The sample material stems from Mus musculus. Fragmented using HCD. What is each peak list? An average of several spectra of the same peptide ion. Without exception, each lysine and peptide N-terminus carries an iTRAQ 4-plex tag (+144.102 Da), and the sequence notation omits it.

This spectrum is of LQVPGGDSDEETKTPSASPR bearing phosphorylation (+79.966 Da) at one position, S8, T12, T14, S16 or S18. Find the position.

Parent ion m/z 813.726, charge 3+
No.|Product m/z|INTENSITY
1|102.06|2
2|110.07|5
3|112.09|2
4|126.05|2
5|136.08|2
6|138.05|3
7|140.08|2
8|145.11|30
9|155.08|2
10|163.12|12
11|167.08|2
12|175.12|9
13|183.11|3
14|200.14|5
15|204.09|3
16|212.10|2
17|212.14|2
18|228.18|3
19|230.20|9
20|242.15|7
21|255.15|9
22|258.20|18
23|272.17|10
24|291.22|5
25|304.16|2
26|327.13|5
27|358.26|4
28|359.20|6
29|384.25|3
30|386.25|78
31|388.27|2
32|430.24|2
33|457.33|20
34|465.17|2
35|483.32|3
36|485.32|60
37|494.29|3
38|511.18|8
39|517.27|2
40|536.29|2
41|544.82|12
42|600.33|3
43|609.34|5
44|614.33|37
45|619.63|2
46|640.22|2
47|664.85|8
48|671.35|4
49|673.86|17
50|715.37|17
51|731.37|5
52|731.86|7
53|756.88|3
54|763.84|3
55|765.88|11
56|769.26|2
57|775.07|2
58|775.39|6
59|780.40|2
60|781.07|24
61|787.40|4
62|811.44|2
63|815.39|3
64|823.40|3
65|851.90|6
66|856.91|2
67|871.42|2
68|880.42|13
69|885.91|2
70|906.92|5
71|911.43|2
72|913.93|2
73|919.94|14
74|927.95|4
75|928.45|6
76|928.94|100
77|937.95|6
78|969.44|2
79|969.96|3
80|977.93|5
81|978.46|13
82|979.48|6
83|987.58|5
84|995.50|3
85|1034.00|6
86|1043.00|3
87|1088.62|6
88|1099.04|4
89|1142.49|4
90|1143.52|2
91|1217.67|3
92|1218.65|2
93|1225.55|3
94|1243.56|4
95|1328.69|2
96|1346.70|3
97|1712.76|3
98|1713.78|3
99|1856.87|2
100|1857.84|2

The peptide is LQVPGGDS[+79.9663]DEETKTPSASPR; the site is S8. Take y9^2 at 544.82, y11^2 at 673.86 and y9 at 1088.62: this evidence fits S8 and not T12. The site that agrees with y9^2 at 544.82, y11^2 at 673.86 and y7 at 715.37 is S8 and not T14. Putting the modification on S8 matches y6 at 614.33, y11^2 at 673.86 and y7 at 715.37; putting it on S16 does not.

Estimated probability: 99%
What each peak is: {"y1": 175.12, "y2": 272.17, "y3": 359.20, "y4": 430.24, "y5": 517.27, "y6": 614.33, "y7": 715.37, "y8": 987.58, "y8^2": 494.29, "y9": 1088.62, "y9^2": 544.82, "y10": 1217.67, "y10^2": 609.34, "y11": 1346.70, "y11^2": 673.86, "y12^2": 731.37, "y17^2": 977.93, "b1": 258.20, "b2": 386.25, "b3": 485.32, "b7": 811.44, "y2-NH3": 255.15, "y10-H2O^2": 600.33, "y11-H2O": 1328.69, "y11-H2O^2": 664.85, "y13-H3PO4^2": 765.88, "y14-H3PO4^2": 823.40, "y15-H3PO4^2": 851.90, "y16-H3PO4^2": 880.42, "y17-H3PO4": 1856.87, "y17-H3PO4^2": 928.94, "b9-H3PO4": 995.50, "a1": 230.20, "a2": 358.26, "a3": 457.33, "prec-H3PO4^3": 781.07, "int(PG)": 155.08, "int(PGG)": 212.10, "int(PGGD)": 327.13, "imm(E)": 102.06, "imm(R-NH3)": 112.09, "y12^2 13C": 731.86}